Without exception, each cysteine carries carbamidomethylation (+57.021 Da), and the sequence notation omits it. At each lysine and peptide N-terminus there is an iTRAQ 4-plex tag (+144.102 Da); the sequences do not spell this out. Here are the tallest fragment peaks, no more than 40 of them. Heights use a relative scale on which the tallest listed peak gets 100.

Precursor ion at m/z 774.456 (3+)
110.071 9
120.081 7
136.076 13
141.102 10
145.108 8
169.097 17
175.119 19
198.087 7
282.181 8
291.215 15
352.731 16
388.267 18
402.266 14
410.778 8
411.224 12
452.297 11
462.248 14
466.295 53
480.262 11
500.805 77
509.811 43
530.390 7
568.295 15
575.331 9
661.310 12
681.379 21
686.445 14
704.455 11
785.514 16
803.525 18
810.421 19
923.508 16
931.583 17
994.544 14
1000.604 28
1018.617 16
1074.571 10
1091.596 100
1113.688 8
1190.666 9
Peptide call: KISSVQSIVPALEIANAHR, 0.99
Formula: C97[13C]6H177N29[15N]2O29
Theoretical neutral mass: 2320.3470 Da
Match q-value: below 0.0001
Protein match: 60 kDa heat shock protein, mitochondrial (Hspd1, P63038)
Position in protein: 250-268
Organism: Mus musculus
Peak assignments:
110.071 9 Imm-H
120.081 7 ?
136.076 13 ?
141.102 10 int(PA-CO)
145.108 8 tag ion
169.097 17 int(PA)
175.119 19 y1
198.087 7 ?
282.181 8 int(PAL)
291.215 15 ?
352.731 16 b4(2+)
388.267 18 ?
402.266 14 b5(2+)
410.778 8 ?
411.224 12 int(PALE)
452.297 11 ?
462.248 14 ?
466.295 53 b6(2+)
480.262 11 ?
500.805 77 b7-H2O(2+)
509.811 43 b7(2+)
530.390 7 b2
568.295 15 y5
575.331 9 ?
661.310 12 ?
681.379 21 y6
686.445 14 b4-H2O
704.455 11 b4
785.514 16 b5-H2O
803.525 18 b5
810.421 19 y7
923.508 16 y8
931.583 17 b6
994.544 14 y9
1000.604 28 b7-H2O
1018.617 16 b7
1074.571 10 y10-NH3
1091.596 100 y10
1113.688 8 b8-H2O
1190.666 9 y11

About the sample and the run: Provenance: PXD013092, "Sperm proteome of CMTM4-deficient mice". Organism of origin: Mus musculus. Conditions of this sample: material: sperm; itraq mix: Cmtm4 knockout and wild type. Peptides were generated by digestion with trypsin. Recorded on Q Exactive.